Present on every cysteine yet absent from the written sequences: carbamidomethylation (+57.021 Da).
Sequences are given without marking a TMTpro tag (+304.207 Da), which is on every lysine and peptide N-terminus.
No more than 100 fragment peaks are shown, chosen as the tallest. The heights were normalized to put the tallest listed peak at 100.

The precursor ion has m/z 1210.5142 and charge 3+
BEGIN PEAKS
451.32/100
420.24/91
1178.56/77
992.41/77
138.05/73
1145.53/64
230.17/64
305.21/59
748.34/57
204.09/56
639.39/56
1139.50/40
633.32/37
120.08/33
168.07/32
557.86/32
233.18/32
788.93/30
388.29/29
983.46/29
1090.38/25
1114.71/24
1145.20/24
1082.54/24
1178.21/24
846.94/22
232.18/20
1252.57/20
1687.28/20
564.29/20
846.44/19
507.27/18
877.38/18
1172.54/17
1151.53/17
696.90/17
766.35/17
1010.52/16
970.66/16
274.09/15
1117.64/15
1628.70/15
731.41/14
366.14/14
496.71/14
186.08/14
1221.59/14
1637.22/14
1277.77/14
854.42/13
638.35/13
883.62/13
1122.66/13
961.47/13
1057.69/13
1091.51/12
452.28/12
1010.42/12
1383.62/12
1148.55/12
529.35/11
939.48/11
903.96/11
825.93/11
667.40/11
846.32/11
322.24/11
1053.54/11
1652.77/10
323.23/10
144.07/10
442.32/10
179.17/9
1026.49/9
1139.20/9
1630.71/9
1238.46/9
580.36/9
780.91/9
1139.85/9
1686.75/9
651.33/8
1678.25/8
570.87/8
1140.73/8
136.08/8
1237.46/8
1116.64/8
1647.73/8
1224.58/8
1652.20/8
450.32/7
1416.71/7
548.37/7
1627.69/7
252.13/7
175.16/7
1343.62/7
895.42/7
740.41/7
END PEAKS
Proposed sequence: DSGS[Phospho]DEDFLMEDDDDS[Phospho]DYGSSKK, 99%
Mods: phosphorylation on S4 and phosphorylation on S16; Formula: C126[13C]21H226N28[15N]6O65P2S; Theoretical neutral mass: 3628.5147 Da; Precursor error: +1.7 ppm; Protein: Nuclear ubiquitous casein and cyclin-dependent kinase substrate 1 (NUCKS1, Q9H1E3); Residues: 129-151; Protein's organism: Homo sapiens; Observed mass: 3628.521 Da; Residues the ladder does not order: S4-D5, E6-D7, L9-D13, D14-S16
Peaks accounted for: [(451.32, "y1"), (883.62, "y2"), (442.32, "y2^2"), (970.66, "y3"), (1057.69, "y4"), (529.35, "y4^2"), (1114.71, "y5"), (557.86, "y5^2"), (1277.77, "y6"), (639.39, "y6^2"), (696.90, "y7^2"), (895.42, "y10^2"), (420.24, "b1"), (507.27, "b2"), (564.29, "b3"), (846.32, "b5"), (1090.38, "b7"), (1237.46, "b8"), (731.41, "y8-H3PO4^2"), (788.93, "y9-H3PO4^2"), (846.44, "y10-H3PO4^2"), (903.96, "y11-H3PO4^2"), (961.47, "y12-H3PO4^2"), (1091.51, "y14-H3PO4^2"), (1221.59, "y16-H3PO4^2"), (1343.62, "y18-H3PO4^2"), (633.32, "b4-H3PO4"), (748.34, "b5-H3PO4"), (877.38, "b6-H3PO4"), (992.41, "b7-H3PO4"), (1252.57, "b9-H3PO4"), (1627.69, "b12-H3PO4"), (120.08, "imm F"), (136.08, "imm Y"), (305.21, "whole tag"), (846.94, "y10-H3PO4^2+i"), (1238.46, "b8+i")]

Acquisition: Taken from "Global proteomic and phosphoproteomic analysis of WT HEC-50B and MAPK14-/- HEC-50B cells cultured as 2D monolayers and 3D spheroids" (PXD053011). Material from Homo sapiens was analysed. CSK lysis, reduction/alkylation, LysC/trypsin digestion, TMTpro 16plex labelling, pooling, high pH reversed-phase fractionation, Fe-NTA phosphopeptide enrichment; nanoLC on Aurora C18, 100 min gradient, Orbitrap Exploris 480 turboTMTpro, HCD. Recorded for this sample: strain: HEC-50B; material: cells; time: 12 days culture; extract: phosphopeptides (Fe-NTA enrichment); mixed conditions: wild type and MAPK14 knockout, 2D monolayer and 3D spheroid; fraction: 4. The proteins had been digested by trypsin. Instrument: Orbitrap Exploris 480, HCD.